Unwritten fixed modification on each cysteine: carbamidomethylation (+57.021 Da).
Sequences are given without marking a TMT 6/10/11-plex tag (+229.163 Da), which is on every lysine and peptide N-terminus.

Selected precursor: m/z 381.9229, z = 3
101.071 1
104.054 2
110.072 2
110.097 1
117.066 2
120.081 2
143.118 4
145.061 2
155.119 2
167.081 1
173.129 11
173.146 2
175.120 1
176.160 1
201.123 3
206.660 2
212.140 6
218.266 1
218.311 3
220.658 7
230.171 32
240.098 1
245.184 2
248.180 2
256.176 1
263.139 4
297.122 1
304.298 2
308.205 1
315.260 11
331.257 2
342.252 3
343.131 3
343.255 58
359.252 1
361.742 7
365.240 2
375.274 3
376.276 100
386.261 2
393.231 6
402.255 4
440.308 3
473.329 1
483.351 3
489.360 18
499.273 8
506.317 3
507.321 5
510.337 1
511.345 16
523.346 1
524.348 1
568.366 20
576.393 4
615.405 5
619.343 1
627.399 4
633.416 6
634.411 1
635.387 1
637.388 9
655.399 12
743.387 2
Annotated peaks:
- int(GS-CO), 117.066
- int(GS), 145.061
- int(SL-CO), 173.129
- int(SL), 201.123
- tag ion, 230.171
- y2^2+, 245.184
- y4-H2O^2+, 308.205
- a1, 315.260
- b1, 343.255
- y1-NH3, 359.252
- y1, 376.276
- b2, 440.308
- a3, 483.351
- y2, 489.360
- b3, 511.345
- b4, 568.366
- y3, 576.393
- y4-H2O, 615.405
- y4, 633.416
- b5-H2O, 637.388
- b5, 655.399
Assignment: IPAGSLK - 0.99
Modified residues: only the fixed ones
Molecular formula: C47[13C]8H96N10[15N]2O13
Theoretical neutral mass: 1142.7429 Da
Precursor mass error: +3.5 ppm
Matched intensity: 74%
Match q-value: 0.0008
Source protein: Secretogranin-2 (Scg2, P10362)
Species: Rattus norvegicus
Order not fixed by the main ion series: none

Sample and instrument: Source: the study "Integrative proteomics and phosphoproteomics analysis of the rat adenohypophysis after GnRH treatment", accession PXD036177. The specimen is from Rattus norvegicus. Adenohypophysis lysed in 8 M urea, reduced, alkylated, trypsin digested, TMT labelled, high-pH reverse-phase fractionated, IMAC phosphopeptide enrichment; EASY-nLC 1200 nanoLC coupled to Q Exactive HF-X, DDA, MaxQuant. Recorded for this sample: material: adenohypophysis; multiplexed conditions: negative control and GnRH (gonadorelin) treated. The proteins had been digested by trypsin. These are HCD spectra.